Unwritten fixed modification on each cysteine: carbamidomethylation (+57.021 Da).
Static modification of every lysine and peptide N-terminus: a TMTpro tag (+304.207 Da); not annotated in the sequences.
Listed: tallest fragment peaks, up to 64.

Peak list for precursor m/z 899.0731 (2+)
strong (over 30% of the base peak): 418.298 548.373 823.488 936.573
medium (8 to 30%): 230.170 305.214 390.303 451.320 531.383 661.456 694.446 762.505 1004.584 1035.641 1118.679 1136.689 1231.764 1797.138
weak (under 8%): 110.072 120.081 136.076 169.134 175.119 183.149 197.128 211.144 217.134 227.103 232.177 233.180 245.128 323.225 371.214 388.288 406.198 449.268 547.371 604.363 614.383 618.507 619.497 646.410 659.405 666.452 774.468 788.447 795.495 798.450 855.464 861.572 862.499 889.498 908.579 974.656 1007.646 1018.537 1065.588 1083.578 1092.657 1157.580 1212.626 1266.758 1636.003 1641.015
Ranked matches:
1. LLYELVTIPK, very strong, 99%
PTMs: only the fixed ones | Chemical formula: C74[13C]14H147N13[15N]4O21 | Theoretical neutral mass: 1796.1309 Da | Error: +0.4 ppm | Cleavages seen: 9 of 9 | Organism: Python bivittatus | Order not fixed by the main ion series: none
Ions assigned: 136.076 imm(Y), 183.149 internal-IP-CO, 211.144 internal-IP, 305.214 cleaved tag, 390.303 a1, 406.198 internal-LYE, 418.298 b1, 451.320 y1, 531.383 b2, 548.373 y2, 661.456 y3, 666.452 a3, 694.446 b3, 762.505 y4, 795.495 a4, 823.488 b4, 861.572 y5, 908.579 a5, 936.573 b5, 974.656 y6, 1007.646 a6, 1035.641 b6, 1118.679 b7-H2O, 1136.689 b7, 1231.764 b8-H2O, 1266.758 y8, 1797.138 precursor

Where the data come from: This sample is of Python bivittatus origin. Conditions of this sample: material: heart ventricle tissue; mixed: pooled feeding timepoints (TMT multiplex). Peptides were generated by digestion with trypsin. Measurements were performed with Q Exactive HF-X as the instrument. Multiply charged fragments may be listed at their singly charged m/z, since the data were charge-deconvoluted.